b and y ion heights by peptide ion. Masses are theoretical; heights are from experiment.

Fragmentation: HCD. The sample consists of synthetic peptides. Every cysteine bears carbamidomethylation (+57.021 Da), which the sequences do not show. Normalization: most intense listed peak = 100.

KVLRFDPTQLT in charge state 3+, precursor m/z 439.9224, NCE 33
[120.0655,100] "y(1)";[171.1310,1] "b(3)++";[228.1707,3] "b(2)";[233.1496,16] "y(2)";[322.7158,1] "b(5)++";[341.2547,1] "b(3)";[380.2292,34] "b(6)++";[428.7556,9] "b(7)++";[462.2558,5] "y(4)";[479.2794,33] "b(8)++";
[497.3558,3] "b(4)";[543.3087,26] "b(9)++";[599.8508,2] "b(10)++";[644.4243,2] "b(5)";[759.4512,23] "b(6)";[856.5040,1] "b(7)";[957.5516,7] "b(8)";[1085.6102,4] "b(9)"

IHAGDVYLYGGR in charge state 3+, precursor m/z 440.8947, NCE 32
[175.1190,10] "y(1)";[226.6162,3] "y(4)++";[232.1404,3] "y(2)";[247.6215,1] "b(5)++";[251.1503,20] "b(2)";[283.1583,3] "y(5)++";[289.1619,48] "y(3)";[322.1874,8] "b(3)";[364.6899,1] "y(6)++";[379.2088,2] "b(4)";
[452.2252,100] "y(4)";[494.2358,22] "b(5)";[565.3093,52] "y(5)";[593.3042,43] "b(6)";[604.2964,1] "y(11)++";[728.3726,12] "y(6)";[756.3675,21] "b(7)";[869.4516,2] "b(8)"

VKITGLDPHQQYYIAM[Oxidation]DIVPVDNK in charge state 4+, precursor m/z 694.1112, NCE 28
[147.1128,6] "y(1)";[228.1707,7] "b(2)";[261.1557,12] "y(2)";[286.6556,18] "y(5)++";[341.2547,4] "b(3)";[376.1827,8] "y(3)";[475.2511,3] "y(4)";[559.2816,3] "y(10)++";[572.3038,100] "y(5)";[576.6420,5] "b(15)+++";
[625.6538,3] "b(16)+++";[663.9962,5] "b(17)+++";[671.3723,42] "y(6)";[690.8671,12] "b(12)++";[727.4349,23] "b(7)";[772.3988,28] "b(13)++";[784.4564,7] "y(7)";[828.9409,32] "b(14)++";[864.4594,31] "b(15)++";[899.4833,13] "y(8)";
[937.9771,5] "b(16)++";[995.4906,37] "b(17)++";[1052.0326,7] "b(18)++"

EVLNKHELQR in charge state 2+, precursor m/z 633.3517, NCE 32
[175.1190,63] "y(1)";[229.1183,48] "b(2)";[416.2616,19] "y(3)";[462.7541,35] "y(7)++";[519.2961,64] "y(8)++";[545.3042,39] "y(4)";[568.8304,34] "y(9)++";[682.3631,100] "y(5)";[810.4581,29] "y(6)";[924.5010,47] "y(7)";
[1037.5851,30] "y(8)"

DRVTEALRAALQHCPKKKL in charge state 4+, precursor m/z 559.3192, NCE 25
[132.1019,30] "y(1)";[260.1969,19] "y(2)";[387.2387,13] "y(6)++";[388.2918,5] "y(3)";[455.7682,10] "y(7)++";[487.9355,19] "b(13)+++";[541.2791,100] "b(14)+++";[545.3276,41] "y(14)+++";[598.8409,12] "b(11)++";[601.2940,10] "b(5)";
[613.4396,52] "y(5)";[616.3283,13] "b(16)+++";[622.0244,7] "y(16)+++";[655.0472,9] "y(17)+++";[659.0267,57] "b(17)+++";[662.8702,56] "b(12)++";[701.7250,31] "b(18)+++";[731.3997,30] "b(13)++";[811.4150,5] "b(14)++"

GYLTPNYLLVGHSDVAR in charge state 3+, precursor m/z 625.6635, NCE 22
[175.1190,1] "y(1)";[221.0921,18] "b(2)";[246.1561,1] "y(2)";[334.1761,14] "b(3)";[342.6748,1] "y(6)++";[345.2245,1] "y(3)";[371.1855,1] "y(7)++";[420.7198,1] "y(8)++";[435.2238,16] "b(4)";[460.2514,1] "y(4)";
[477.2618,1] "y(9)++";[532.2766,1] "b(5)";[533.8038,1] "y(10)++";[547.2834,1] "y(5)";[615.3355,1] "y(11)++";[672.3569,2] "y(12)++";[684.3423,1] "y(6)";[720.8834,100] "y(13)++";[741.3638,4] "y(7)";[771.4072,63] "y(14)++";
[809.3828,1] "b(7)";[827.9492,35] "y(15)++";[840.4323,2] "y(8)";[953.5163,1] "y(9)";[1066.6003,1] "y(10)";[1229.6637,1] "y(11)";[1440.7594,1] "y(13)"

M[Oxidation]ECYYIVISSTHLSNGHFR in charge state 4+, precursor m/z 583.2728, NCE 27
[175.1190,7] "y(1)";[437.1159,3] "b(3)";[452.5653,11] "y(12)+++";[484.2465,16] "y(8)++";[534.7703,8] "y(9)++";[577.6373,3] "y(15)+++";[578.2863,23] "y(10)++";[600.1793,15] "b(4)";[621.8024,100] "y(11)++";[678.3444,91] "y(12)++";
[717.3427,16] "y(6)";[727.8786,73] "y(13)++";[763.2426,38] "b(5)";[784.4206,11] "y(14)++";[830.4268,11] "y(7)";[876.3267,27] "b(6)";[967.4857,4] "y(8)";[975.3951,10] "b(7)"

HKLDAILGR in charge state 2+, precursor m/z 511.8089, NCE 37
[175.1190,38] "y(1)";[232.1404,5] "y(2)";[266.1612,26] "b(2)";[345.2245,7] "y(3)";[379.2452,4] "b(3)";[443.2794,6] "y(8)++";[458.3085,5] "y(4)";[494.2722,10] "b(4)";[529.3456,58] "y(5)";[644.3726,37] "y(6)";
[678.3933,3] "b(6)";[757.4567,100] "y(7)";[885.5516,38] "y(8)"

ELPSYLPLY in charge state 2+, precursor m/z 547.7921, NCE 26
[182.0812,52] "y(1)";[243.1339,6] "b(2)";[295.1652,100] "y(2)";[392.2180,36] "y(3)";[505.3021,5] "y(4)";[590.2820,9] "b(5)";[703.3661,32] "b(6)";[800.4189,8] "b(7)";[852.4502,12] "y(7)";[913.5029,13] "b(8)"